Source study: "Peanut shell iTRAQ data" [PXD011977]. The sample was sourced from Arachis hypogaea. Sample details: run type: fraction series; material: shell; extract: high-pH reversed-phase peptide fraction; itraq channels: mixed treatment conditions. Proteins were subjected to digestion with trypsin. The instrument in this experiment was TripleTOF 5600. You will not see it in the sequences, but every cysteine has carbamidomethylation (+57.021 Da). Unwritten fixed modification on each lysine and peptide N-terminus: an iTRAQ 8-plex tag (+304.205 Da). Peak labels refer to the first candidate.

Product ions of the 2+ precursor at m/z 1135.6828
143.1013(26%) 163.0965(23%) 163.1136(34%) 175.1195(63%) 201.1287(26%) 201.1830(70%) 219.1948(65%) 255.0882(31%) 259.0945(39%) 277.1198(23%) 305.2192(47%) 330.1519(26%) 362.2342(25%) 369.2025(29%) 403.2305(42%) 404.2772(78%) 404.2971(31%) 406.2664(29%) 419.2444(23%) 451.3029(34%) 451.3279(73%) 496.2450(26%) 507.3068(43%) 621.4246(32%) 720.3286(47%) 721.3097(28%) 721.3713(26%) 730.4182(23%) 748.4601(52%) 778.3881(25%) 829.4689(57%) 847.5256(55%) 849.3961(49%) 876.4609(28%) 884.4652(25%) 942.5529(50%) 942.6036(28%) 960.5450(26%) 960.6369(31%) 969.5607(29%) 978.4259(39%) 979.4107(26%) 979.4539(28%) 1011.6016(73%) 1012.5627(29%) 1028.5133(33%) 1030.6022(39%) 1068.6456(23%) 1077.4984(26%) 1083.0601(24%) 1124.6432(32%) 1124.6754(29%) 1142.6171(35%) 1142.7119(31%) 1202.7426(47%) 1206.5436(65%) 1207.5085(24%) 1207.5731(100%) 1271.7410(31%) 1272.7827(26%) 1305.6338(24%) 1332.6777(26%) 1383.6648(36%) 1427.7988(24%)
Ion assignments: b(1) 406.2664 | y(1) 451.3279 | b(2) 507.3068 | b(4) 748.4601 | b(5) 847.5256 | b(6)-H2O 942.6036 | y(5) 969.5607 | y(6) 1068.6456 | b(8) 1202.7426
Proposed peptide: TTLQVIELVFELEK, strong
Mass error: +5.1 ppm
Share of listed intensity explained: 16%
Cleavages seen: 7 of 13
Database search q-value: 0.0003
From protein: Protein SIEVE ELEMENT OCCLUSION B (Ahy_A09g043248, A0A445BHW9)
Protein positions: 191-204
Organism: Arachis hypogaea
Observed mass: 2269.351 Da
Residues whose order the peaks leave open: L3-Q4, I6-L8, F10-E13
Probable second peptide in the scan: VGPDGVLSIESSSSFETTVEVEEGMEIDR, charge 3, m/z 1134.89; its peaks: y(1) 175.1195 | y(3) 403.2305 | y(8) 978.4259 | y(9) 1077.4984 | y(10) 1206.5436